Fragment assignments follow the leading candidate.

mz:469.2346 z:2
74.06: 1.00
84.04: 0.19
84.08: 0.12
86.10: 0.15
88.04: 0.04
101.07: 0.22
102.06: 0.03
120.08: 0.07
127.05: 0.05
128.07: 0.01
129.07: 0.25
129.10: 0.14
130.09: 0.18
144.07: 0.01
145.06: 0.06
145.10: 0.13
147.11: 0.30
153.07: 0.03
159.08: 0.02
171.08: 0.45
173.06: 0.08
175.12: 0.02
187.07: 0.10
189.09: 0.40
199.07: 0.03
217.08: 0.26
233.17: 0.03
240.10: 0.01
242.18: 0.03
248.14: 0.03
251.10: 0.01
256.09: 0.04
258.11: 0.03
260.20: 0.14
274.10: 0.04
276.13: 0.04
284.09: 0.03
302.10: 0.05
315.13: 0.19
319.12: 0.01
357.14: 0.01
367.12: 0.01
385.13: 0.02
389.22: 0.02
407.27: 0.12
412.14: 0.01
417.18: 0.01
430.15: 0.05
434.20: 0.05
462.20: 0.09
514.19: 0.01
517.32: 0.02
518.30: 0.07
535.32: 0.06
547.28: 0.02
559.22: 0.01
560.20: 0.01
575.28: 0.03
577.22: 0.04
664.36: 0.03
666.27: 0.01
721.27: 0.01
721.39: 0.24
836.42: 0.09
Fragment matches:
147.11  y(1)+ +K
260.20  y(2)+ +L
407.27  y(3)+ +F
535.32  y(4)+ +Q
664.36  y(5)+ +E
721.39  y(6)+ +G
836.42  y(7)+ +D
217.08  b(2)+ +TD
274.10  b(3)+ +G
129.10  y(1)-H2O+
130.09  y(1)-NH3+
242.18  y(2)-H2O+
517.32  y(4)-H2O+
518.30  y(4)-NH3+
199.07  b(2)-H2O+
256.09  b(3)-H2O+
385.13  b(4)-H2O+
74.06  a(1)+
189.09  a(2)+
145.06  int(DG-CO)
159.08  int(GE-CO)
173.06  int(DG)
187.07  int(GE)
240.10  int(EQ-H2O)
248.14  int(QF-CO)
258.11  int(EQ)
276.13  int(QF)
284.09  int(DGE-H2O)
302.10  int(DGE)
315.13  int(GEQ)
389.22  int(QFL)
430.15  int(DGEQ)
462.20  int(GEQF)
84.04  E-H2O immonium
84.08  K-NH3 immonium
86.10  L/I immonium
88.04  D immonium
101.07  Q immonium
102.06  E immonium
120.08  F immonium
Leading candidate: TDGEQFLK
Confidence: secure, 99%
Calculated mass: 936.4553 Da | Mass error: -0.7 ppm | Share of listed intensity explained: 80% | Cleavages seen: 7 of 7 | Observed mass: 936.455 Da

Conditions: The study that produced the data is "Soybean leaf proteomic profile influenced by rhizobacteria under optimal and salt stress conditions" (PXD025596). The sample was prepared from Glycine max. Sample details: material: leaf; setting: growth chamber, vermiculite; time: 28 days after planting. Digestion protease: trypsin. The mass spectrometer was Q Exactive HF.